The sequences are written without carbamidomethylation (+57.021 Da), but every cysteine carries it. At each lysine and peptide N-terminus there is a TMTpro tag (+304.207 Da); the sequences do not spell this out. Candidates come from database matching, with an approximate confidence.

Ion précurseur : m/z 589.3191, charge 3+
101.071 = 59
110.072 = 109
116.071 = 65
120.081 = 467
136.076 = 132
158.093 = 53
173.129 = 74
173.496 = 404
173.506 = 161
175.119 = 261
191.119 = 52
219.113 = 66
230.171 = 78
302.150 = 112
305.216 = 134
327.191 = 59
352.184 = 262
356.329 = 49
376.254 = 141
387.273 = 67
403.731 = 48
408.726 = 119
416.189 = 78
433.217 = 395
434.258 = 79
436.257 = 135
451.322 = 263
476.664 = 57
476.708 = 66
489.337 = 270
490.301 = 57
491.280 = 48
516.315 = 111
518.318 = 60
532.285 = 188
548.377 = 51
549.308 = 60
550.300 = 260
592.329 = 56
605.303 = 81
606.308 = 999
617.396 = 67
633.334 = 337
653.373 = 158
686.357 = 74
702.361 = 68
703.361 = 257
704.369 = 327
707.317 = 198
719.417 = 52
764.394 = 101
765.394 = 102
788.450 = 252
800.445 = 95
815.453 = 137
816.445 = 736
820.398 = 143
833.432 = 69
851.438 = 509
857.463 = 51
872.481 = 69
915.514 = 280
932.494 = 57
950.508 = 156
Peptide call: EGDPLVFATVGSNR, 99%
Modifications: only the fixed ones; Formula: C71[13C]7H125N19[15N]2O25; Theoretical neutral mass: 1764.9331 Da; Bonds covered: 11 of 13; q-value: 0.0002; Protein's organism: Mus musculus; Precursor neutral mass: 1764.935 Da
Peak assignments:
| m/z | ion |
|---|---|
| 120.081 | imm F |
| 158.093 | y1-NH3 |
| 175.119 | y1 |
| 191.119 | internal-FA-CO |
| 219.113 | internal-FA |
| 305.216 | intact tag |
| 416.189 | y4-NH3 |
| 433.217 | y4 |
| 434.258 | b1 |
| 491.280 | b2 |
| 532.285 | y5 |
| 606.308 | b3 |
| 633.334 | y6 |
| 686.357 | y7-H2O |
| 703.361 | b4 |
| 704.369 | y7 |
| 788.450 | a5 |
| 816.445 | b5 |
| 833.432 | y8-H2O |
| 851.438 | y8 |
| 915.514 | b6 |
| 932.494 | y9-H2O |
| 950.508 | y9 |
Probably co-isolated: MNVDQAFHELVR, 3+, precursor 588.32. Ions: y3 387.273, y4 516.315, b2 550.300, y5 653.373, b4 764.394, y6 800.445

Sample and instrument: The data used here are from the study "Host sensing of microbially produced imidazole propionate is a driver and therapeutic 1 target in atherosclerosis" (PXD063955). The sample was obtained from Mus musculus. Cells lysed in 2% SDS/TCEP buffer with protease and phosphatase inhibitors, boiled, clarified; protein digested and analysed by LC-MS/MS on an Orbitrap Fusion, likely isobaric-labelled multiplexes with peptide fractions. Digestion was done with trypsin. These are HCD spectra acquired on Orbitrap Fusion.